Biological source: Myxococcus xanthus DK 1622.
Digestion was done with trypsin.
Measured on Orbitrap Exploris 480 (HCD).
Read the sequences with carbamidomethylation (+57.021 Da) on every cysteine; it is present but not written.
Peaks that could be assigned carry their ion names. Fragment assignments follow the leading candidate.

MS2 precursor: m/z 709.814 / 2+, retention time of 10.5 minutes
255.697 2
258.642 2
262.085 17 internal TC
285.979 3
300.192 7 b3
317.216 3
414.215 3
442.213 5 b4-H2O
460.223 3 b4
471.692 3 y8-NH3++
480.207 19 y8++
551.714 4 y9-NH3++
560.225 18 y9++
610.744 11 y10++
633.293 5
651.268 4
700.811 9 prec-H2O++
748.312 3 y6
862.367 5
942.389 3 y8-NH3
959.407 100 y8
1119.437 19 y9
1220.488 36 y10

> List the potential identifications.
{"VVTCPNDEEEAR": 0.99}

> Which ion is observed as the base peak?
The identity of the m/z 959.407 peak is y8: the last 8 residues (PNDEEEAR), charge 1+.

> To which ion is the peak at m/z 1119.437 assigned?
m/z: 1119.437 | Ion: y9 | Description: the last 9 residues (CPNDEEEAR), charge 1+

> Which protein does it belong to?
DNA 3'-5' helicase (MXAN_1992, Q1DAU6), residues 319 to 330.